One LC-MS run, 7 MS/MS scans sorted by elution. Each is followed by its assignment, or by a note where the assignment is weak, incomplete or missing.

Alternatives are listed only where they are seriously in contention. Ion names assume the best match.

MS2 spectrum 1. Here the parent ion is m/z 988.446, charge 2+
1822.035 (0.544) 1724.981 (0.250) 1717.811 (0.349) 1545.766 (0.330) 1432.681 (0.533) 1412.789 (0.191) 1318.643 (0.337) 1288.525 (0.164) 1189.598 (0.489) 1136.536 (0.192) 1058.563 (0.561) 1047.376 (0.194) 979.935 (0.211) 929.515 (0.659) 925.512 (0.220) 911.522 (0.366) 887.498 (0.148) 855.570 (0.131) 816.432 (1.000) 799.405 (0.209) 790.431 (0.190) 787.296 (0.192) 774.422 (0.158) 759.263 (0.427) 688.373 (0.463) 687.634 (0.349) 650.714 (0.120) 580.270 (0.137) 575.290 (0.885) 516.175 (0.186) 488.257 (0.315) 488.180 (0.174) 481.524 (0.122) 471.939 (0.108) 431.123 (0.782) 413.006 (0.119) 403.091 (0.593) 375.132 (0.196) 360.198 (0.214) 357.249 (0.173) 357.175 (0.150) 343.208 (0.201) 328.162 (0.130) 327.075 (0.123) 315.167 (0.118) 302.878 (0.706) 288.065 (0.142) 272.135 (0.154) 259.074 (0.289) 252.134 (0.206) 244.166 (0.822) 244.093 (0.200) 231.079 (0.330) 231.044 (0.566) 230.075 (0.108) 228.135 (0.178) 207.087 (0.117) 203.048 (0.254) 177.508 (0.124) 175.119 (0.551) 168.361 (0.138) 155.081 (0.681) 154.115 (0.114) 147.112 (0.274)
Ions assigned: 175.12 is y(1) +R | 360.20 is y(3) +AN | 488.26 is y(4) +Q | 575.29 is y(5) +S | 688.37 is y(6) +L | 816.43 is y(7) +Q | 929.52 is y(8) +I | 1058.56 is y(9) +E | 1189.60 is y(10) +M | 1318.64 is y(11) +E | 1432.68 is y(12) +N | 1545.77 is y(13) +L | 1717.81 is y(15) +GD | 259.07 is b(2) +M(+15.99)E(-18.01) | 431.12 is b(4) +GD | 787.30 is b(7) +LNE | 1047.38 is b(9) +ME | 1288.53 is b(11) +IQ | 272.14 is y(2)-NH3 | 799.41 is y(7)-NH3 | 231.08 is a(2) | 979.94 is parent-NH3++ | 228.14 is int(LN) | 244.09 is int(NE) | 357.18 is int(LNE) | 375.13 is int(NEM)
Peptide matches:
* M(+15.99)E(-18.01)GDLNEMEIQLSQANR, probability 0.85
Explained intensity: 51%
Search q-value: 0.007
Order not fixed by the main ion series: M1-E2, G3-D4, A15-N16

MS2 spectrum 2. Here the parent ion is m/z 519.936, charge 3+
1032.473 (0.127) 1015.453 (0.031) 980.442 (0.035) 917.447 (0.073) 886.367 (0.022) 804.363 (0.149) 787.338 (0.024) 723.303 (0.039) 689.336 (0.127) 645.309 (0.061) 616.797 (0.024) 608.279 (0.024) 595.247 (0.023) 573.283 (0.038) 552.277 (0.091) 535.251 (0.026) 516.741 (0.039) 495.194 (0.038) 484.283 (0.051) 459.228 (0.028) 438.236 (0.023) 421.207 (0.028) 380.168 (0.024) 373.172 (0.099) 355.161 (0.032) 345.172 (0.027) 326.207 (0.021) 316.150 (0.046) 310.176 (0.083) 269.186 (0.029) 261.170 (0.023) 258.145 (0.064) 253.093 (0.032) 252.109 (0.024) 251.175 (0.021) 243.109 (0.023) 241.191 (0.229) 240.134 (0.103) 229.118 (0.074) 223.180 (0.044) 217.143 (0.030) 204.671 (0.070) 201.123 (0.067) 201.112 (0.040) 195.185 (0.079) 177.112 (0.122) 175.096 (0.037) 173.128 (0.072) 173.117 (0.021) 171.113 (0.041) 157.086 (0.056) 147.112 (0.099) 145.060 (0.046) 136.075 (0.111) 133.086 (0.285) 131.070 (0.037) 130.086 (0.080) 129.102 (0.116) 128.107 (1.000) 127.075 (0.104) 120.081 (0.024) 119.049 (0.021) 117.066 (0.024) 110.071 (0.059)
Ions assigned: 147.11 is y(1) +K | 310.18 is y(2) +Y | 438.24 is y(3) +Q | 552.28 is y(4) +N | 689.34 is y(5) +H | 345.17 is y(5)++ | 804.36 is y(6) +D | 917.45 is y(7) +I | 459.23 is y(7)++ | 1032.47 is y(8) +D | 516.74 is y(8)++ | 573.28 is y(9)++ +L | 616.80 is y(10)++ +S | 645.31 is y(11)++ +G | 269.19 is b(2) +(+42.01)-LL | 326.21 is b(3) +G | 129.10 is y(1)-H2O | 130.09 is y(1)-NH3 | 421.21 is y(3)-NH3 | 535.25 is y(4)-NH3 | 787.34 is y(6)-NH3 | 1015.45 is y(8)-NH3 | 251.18 is b(2)-H2O | 128.11 is a(1) | 241.19 is a(2) | 117.07 is int(GS-CO) | 145.06 is int(GS) | 171.11 is int(LG) | 173.13 is int(SL-CO) | 201.12 is int(SL) | 229.12 is int(LD) | 240.13 is int(LGS-H2O) | 243.11 is int(NQ) | 252.11 is int(HN) | 253.09 is int(DH) | 258.15 is int(LGS) | 316.15 is int(SLD) | 373.17 is int(GSLD) | 380.17 is int(HNQ) | 495.19 is int(DHNQ) | 110.07 is imm. H | 136.08 is imm. Y
Peptide matches:
* (+42.01)-LLGSLDIDHNQYK, probability 0.85
Explained intensity: 74%
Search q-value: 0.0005
Order not fixed by the main ion series: L1-L2

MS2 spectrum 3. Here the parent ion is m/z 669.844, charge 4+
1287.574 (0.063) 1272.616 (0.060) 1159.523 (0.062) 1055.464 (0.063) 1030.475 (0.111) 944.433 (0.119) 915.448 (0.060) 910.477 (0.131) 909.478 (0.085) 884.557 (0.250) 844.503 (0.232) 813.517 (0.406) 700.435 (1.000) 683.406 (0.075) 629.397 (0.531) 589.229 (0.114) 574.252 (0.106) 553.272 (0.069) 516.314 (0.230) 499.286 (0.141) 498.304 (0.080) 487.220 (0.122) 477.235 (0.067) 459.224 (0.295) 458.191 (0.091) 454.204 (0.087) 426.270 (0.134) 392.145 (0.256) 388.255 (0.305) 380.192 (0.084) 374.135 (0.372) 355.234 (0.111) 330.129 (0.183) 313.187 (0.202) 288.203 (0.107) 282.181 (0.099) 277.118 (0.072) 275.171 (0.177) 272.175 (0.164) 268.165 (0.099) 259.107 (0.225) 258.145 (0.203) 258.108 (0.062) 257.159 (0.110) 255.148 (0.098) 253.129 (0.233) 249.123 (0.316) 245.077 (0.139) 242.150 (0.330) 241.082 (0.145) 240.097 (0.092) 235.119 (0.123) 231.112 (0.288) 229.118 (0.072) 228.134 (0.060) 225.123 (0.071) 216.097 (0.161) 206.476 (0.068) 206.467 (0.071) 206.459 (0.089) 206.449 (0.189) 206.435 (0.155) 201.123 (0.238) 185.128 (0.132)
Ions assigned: 275.17 is y(2) +QK | 388.26 is y(3) +L | 516.31 is y(4) +Q | 629.40 is y(5) +L | 700.44 is y(6) +A | 813.52 is y(7) +L | 884.56 is y(8) +A | 277.12 is b(2) +EF | 392.15 is b(3) +D | 257.16 is y(2)-H2O | 258.15 is y(2)-NH3 | 498.30 is y(4)-H2O | 499.29 is y(4)-NH3 | 683.41 is y(6)-NH3 | 259.11 is b(2)-H2O | 374.14 is b(3)-H2O | 487.22 is b(4)-H2O | 574.25 is b(5)-H2O | 1272.62 is b(11)-H2O | 249.12 is a(2) | 185.13 is int(AL) | 201.12 is int(IS) | 216.10 is int(SQ) | 229.12 is int(DI) | 240.10 is int(EQ-H2O) | 242.15 is int(LQ) | 245.08 is int(ED) | 258.11 is int(EQ) | 313.19 is int(QAL) | 355.23 is int(LQL) | 426.27 is int(LALQ)
Peptide matches:
* EFDISQQNSKIEDEQALALQLQK selected as M+1, probability 0.90
Explained intensity: 63%
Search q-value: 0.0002
Order not fixed by the main ion series: E1-F2, I4-Q15, Q22-K23

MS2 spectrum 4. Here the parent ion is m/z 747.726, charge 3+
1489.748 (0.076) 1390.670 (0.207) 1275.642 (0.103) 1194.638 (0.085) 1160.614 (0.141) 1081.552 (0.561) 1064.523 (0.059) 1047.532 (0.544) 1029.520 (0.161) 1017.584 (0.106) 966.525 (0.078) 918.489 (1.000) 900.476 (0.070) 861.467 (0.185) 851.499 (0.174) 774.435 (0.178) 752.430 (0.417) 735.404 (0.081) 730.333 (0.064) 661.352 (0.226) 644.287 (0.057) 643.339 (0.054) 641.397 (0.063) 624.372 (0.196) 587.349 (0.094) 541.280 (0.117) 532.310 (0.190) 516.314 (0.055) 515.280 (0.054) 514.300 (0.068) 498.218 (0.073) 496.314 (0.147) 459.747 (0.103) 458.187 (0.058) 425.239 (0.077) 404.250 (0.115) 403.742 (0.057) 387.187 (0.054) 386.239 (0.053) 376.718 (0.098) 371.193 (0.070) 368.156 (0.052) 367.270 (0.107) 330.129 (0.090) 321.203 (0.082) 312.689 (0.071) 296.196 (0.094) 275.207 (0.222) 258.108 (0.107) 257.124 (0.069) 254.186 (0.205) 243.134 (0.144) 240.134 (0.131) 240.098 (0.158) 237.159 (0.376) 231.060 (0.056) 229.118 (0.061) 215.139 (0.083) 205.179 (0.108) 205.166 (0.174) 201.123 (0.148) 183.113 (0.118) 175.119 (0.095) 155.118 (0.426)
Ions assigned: 275.21 is y(2) +KK | 404.25 is y(3) +E | 532.31 is y(4) +Q | 661.35 is y(5) +E | 774.44 is y(6) +L | 861.47 is y(7) +S | 918.49 is y(8) +G | 459.75 is y(8)++ | 1047.53 is y(9) +E | 1160.61 is y(10) +L | 1275.64 is y(11) +D | 1390.67 is y(12) +D | 1489.75 is y(13) +V | 254.19 is b(2) +(+26.02)-VK | 367.27 is b(3) +L | 496.31 is b(4) +E | 624.37 is b(5) +Q | 312.69 is b(5)++ | 752.43 is b(6) +Q | 376.72 is b(6)++ | 851.50 is b(7) +V | 966.53 is b(8) +D | 1081.55 is b(9) +D | 541.28 is b(9)++ | 1194.64 is b(10) +L | 386.24 is y(3)-H2O | 514.30 is y(4)-H2O | 515.28 is y(4)-NH3 | 643.34 is y(5)-H2O | 900.48 is y(8)-H2O | 1029.52 is y(9)-H2O | 237.16 is b(2)-NH3 | 735.40 is b(6)-NH3 | 1064.52 is b(9)-NH3 | 183.11 is int(SL-H2O) | 201.12 is int(SL) | 215.14 is int(LE-CO) | 229.12 is int(DL) | 231.06 is int(DD) | 240.10 is int(EQ-H2O) | 243.13 is int(LE) | 257.12 is int(QQ) | 258.11 is int(EQ) | 330.13 is int(VDD) | 371.19 is int(LEQ) | 387.19 is int(LEGS) | 458.19 is int(QVDD)
Peptide matches:
* (+26.02)-VKLEQQVDDLEGSLEQEKK, probability 0.90
Explained intensity: 81%
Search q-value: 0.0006
Order not fixed by the main ion series: V1-K2

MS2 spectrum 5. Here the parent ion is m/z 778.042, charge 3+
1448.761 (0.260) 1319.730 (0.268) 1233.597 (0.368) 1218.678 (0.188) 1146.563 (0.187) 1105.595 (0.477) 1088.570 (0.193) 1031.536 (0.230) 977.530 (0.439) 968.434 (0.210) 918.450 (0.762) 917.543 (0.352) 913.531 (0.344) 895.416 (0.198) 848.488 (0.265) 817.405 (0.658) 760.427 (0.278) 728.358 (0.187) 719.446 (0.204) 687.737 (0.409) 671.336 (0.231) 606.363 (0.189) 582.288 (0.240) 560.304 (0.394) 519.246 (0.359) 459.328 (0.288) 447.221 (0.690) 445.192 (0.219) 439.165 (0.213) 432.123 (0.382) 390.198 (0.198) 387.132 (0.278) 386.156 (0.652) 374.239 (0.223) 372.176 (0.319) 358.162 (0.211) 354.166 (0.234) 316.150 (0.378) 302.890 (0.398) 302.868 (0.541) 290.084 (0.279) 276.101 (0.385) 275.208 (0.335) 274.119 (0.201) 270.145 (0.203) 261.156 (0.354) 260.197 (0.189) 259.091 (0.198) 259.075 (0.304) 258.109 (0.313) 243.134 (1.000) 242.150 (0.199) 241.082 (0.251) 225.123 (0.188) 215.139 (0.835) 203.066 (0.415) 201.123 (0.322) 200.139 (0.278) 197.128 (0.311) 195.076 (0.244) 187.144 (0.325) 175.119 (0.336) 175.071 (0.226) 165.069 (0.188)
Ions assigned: 261.16 is y(3) +GGK | 390.20 is y(4) +E | 447.22 is y(5) +G | 560.30 is y(6) +L | 817.41 is y(8) +EQ | 918.45 is y(9) +T | 1031.54 is y(10) +L | 1146.56 is y(11) +D | 1233.60 is y(12) +S | 728.36 is b(6) | 671.34 is y(7)-NH3 | 582.29 is b(5)-H2O | 968.43 is b(8)-H2O | 316.15 is int(ISD) | 354.17 is int(EEI-H2O) | 372.18 is int(EEI) | 445.19 is int(EISD)
Peptide matches:
* EN(+0.98)KNLQEEISDLTEQLGEGGK, probability 0.45
* ENKN(+0.98)LQEEISDLTEQLGEGGK, probability 0.40
* ENKNLQ(+0.98)EEISDLTEQLGEGGK, probability 0.10

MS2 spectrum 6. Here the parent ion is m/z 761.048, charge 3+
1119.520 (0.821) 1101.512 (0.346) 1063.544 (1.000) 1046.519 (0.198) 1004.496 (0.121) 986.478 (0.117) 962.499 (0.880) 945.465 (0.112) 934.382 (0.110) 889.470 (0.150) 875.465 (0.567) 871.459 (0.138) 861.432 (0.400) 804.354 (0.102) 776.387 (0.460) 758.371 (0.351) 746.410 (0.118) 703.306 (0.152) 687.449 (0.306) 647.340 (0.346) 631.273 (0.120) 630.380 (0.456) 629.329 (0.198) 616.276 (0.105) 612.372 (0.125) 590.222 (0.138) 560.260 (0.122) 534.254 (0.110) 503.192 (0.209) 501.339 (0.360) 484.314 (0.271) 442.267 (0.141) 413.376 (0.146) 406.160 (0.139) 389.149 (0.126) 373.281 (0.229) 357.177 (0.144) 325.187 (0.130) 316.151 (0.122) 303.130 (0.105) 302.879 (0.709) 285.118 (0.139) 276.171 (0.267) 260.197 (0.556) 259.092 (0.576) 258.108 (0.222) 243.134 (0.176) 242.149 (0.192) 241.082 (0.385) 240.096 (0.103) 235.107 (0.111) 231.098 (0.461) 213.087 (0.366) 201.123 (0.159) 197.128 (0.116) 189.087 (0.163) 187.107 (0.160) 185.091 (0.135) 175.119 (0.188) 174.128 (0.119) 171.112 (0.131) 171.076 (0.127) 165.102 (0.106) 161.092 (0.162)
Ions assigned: 260.20 is y(2) +IK | 373.28 is y(3) +I | 501.34 is y(4) +Q | 630.38 is y(5) +E | 875.47 is y(7) +NM | 962.50 is y(8) +S | 1063.54 is y(9) +T | 259.09 is b(2) +(+42.01)-SE | 406.16 is b(3) +F | 534.25 is b(4) +K | 647.34 is b(5) +L | 776.39 is b(6) +E | 889.47 is b(7) +L | 1004.50 is b(8) +D | 1119.52 is b(9) +D | 560.26 is b(9)++ | 484.31 is y(4)-NH3 | 612.37 is y(5)-H2O | 945.47 is y(8)-NH3 | 1046.52 is y(9)-NH3 | 241.08 is b(2)-H2O | 629.33 is b(5)-H2O | 758.37 is b(6)-H2O | 871.46 is b(7)-H2O | 986.48 is b(8)-H2O | 1101.51 is b(9)-H2O | 231.10 is a(2) | 161.09 is int(TS-CO) | 171.08 is int(TS-H2O) | 189.09 is int(TS) | 201.12 is int(VT) | 240.10 is int(EQ-H2O) | 242.15 is int(QI) | 243.13 is int(LE) | 258.11 is int(EQ) | 276.17 is int(FK) | 285.12 is int(TSN-H2O) | 303.13 is int(TSN) | 316.15 is int(DVT) | 389.15 is int(MEQ) | 503.19 is int(NMEQ)
Peptide matches:
* (+42.01)-SEFKLELDDVTSNMEQIIK, probability 0.90
Explained intensity: 74%
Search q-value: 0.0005
Order not fixed by the main ion series: S1-E2, N13-M14, I18-K19

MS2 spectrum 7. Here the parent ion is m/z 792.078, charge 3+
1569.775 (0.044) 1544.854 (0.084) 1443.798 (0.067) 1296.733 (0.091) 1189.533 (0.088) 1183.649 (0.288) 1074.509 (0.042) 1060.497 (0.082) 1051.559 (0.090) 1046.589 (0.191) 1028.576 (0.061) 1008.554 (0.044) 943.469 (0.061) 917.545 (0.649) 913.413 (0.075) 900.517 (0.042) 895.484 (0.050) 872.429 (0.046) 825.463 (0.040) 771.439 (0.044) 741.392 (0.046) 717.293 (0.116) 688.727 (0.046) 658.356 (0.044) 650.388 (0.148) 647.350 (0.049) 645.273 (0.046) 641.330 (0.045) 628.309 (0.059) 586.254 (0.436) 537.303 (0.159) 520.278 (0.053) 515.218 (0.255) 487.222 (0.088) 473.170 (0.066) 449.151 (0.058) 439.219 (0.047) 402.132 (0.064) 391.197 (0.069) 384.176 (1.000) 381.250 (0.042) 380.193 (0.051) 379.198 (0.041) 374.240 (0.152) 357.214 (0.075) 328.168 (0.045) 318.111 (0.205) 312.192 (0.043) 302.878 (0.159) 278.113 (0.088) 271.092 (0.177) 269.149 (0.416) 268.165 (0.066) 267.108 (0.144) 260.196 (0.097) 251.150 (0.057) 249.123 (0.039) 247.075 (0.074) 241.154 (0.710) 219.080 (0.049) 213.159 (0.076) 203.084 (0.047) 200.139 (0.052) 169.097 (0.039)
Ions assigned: 260.20 is y(2) +LK | 374.24 is y(3) +N | 537.30 is y(4) +Y | 650.39 is y(5) +L | 917.55 is y(8) +PAV | 1046.59 is y(9) +E | 1183.65 is y(10) +H | 1296.73 is y(11) +L | 1443.80 is y(12) +F | 1544.85 is y(13) +T | 269.15 is b(2) +(+26.02)-IE | 384.18 is b(3) +D | 515.22 is b(4) +M | 586.25 is b(5) +A | 717.29 is b(6) +M | 357.21 is y(3)-NH3 | 520.28 is y(4)-NH3 | 900.52 is y(8)-NH3 | 1028.58 is y(9)-H2O | 913.41 is b(8)-H2O | 241.15 is a(2) | 487.22 is a(4) | 169.10 is int(PA) | 203.08 is int(MA) | 213.16 is int(VL) | 219.08 is int(DM-CO) | 247.08 is int(DM) | 249.12 is int(TF) | 251.15 is int(LH) | 267.11 is int(HE) | 268.17 is int(PAV) | 278.11 is int(YN) | 318.11 is int(DMA) | 380.19 is int(LHE) | 381.25 is int(PAVL) | 391.20 is int(LYN) | 449.15 is int(DMAM) | 658.36 is int(PAVLYN)
Peptide matches:
* (+26.02)-IEDMAMLTFLHEPAVLYNLK, probability 0.90
Explained intensity: 80%
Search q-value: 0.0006
Order not fixed by the main ion series: I1-E2, P13-V15, L19-K20

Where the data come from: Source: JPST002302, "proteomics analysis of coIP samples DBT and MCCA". The sample was obtained from Mus musculus. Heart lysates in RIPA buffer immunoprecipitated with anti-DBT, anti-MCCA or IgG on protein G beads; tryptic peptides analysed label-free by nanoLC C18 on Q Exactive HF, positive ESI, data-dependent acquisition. The protease here was trypsin. The technique used to fragment the peptides was HCD.